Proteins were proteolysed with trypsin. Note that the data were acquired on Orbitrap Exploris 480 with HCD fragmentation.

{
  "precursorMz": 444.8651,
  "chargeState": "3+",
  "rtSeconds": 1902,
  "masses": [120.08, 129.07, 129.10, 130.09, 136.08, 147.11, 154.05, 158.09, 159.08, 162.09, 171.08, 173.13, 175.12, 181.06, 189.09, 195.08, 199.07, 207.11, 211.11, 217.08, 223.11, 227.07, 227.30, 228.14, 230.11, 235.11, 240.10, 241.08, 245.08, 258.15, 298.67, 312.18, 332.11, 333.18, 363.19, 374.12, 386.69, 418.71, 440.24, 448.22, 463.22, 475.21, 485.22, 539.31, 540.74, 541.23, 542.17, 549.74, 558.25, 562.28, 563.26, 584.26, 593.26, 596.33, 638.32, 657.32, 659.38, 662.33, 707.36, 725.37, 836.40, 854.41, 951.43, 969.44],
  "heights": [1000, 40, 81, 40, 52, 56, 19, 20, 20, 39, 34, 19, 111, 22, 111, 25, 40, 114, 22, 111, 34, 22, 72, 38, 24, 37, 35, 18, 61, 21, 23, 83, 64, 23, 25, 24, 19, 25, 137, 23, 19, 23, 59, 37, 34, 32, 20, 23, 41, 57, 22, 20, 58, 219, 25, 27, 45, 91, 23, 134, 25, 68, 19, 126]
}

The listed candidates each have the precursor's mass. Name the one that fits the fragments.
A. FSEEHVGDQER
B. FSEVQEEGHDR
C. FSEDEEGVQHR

C - FSEDEEGVQHR.

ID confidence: 99%
What each peak is: 120.08 -> immonium F | 158.09 -> y1-NH3+ | 175.12 -> y1+ | 189.09 -> int(SE-CO) | 199.07 -> int(SE-H2O) | 207.11 -> a2+ | 217.08 -> int(SE) | 227.07 -> int(ED-H2O) | 228.14 -> int(VQ) | 235.11 -> b2+ | 245.08 -> int(ED) | 298.67 -> y5++ | 312.18 -> y2+ | 332.11 -> int(SED) | 363.19 -> y6++ | 374.12 -> int(EDE) | 418.71 -> y7-H2O++ | 440.24 -> y3+ | 485.22 -> y8++ | 539.31 -> y4+ | 540.74 -> y9-H2O++ | 541.23 -> y9-NH3++ | 549.74 -> y9++ | 584.26 -> y10-H2O++ | 593.26 -> y10++ | 596.33 -> y5+ | 707.36 -> y6-H2O+ | 725.37 -> y6+ | 836.40 -> y7-H2O+ | 854.41 -> y7+ | 951.43 -> y8-H2O+ | 969.44 -> y8+